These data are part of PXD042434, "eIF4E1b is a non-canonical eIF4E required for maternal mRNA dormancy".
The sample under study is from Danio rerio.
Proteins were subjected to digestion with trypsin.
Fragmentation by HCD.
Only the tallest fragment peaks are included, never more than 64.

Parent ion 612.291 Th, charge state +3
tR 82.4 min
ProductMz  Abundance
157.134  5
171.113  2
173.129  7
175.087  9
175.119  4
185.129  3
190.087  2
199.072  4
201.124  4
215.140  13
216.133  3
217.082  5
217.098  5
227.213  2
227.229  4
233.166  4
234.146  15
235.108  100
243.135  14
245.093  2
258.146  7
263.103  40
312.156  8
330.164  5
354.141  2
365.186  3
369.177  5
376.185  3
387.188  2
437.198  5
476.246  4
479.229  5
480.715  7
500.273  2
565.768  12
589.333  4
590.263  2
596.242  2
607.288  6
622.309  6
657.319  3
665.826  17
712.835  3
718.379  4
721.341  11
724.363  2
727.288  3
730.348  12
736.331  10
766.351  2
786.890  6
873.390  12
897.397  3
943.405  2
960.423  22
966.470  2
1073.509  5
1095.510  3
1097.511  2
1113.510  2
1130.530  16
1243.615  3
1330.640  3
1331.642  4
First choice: DFIESLGLSHEQNMSK
Assignment confidence: near certain
Other possibilities: -
Modifications: none
Formula: C78H123N21O28S
Matched intensity: 84%
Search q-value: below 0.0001
Taxon: Danio rerio
Peaks accounted for:
* 234.146 = y_2
* 365.186 = y_3
* 479.229 = y_4
* 607.288 = y_5
* 736.331 = y_6
* 873.390 = y_7
* 437.198 = y_7++
* 960.423 = y_8
* 480.715 = y_8++
* 1073.509 = y_9
* 1130.530 = y_10
* 565.768 = y_10++
* 1243.615 = y_11
* 622.309 = y_11++
* 1330.640 = y_12
* 665.826 = y_12++
* 730.348 = y_13++
* 786.890 = y_14++
* 263.103 = b_2
* 376.185 = b_3
* 216.133 = y_2-H2O
* 590.263 = y_5-NH3
* 943.405 = y_8-NH3
* 1113.510 = y_10-NH3
* 657.319 = y_12-NH3++
* 721.341 = y_13-H2O++
* 245.093 = b_2-H2O
* 235.108 = a_2
* 171.113 = int(LG)
* 173.129 = int(SL-CO)
* 199.072 = int(ES-H2O)
* 201.124 = int(SL)
* 215.140 = int(IE-CO)
* 217.082 = int(ES)
* 243.135 = int(IE)
* 258.146 = int(SLG)
* 312.156 = int(IES-H2O)
* 330.164 = int(IES)
* 354.141 = int(SHE)
* 387.188 = int(ESLG)
* 1331.642 = y_12 isotope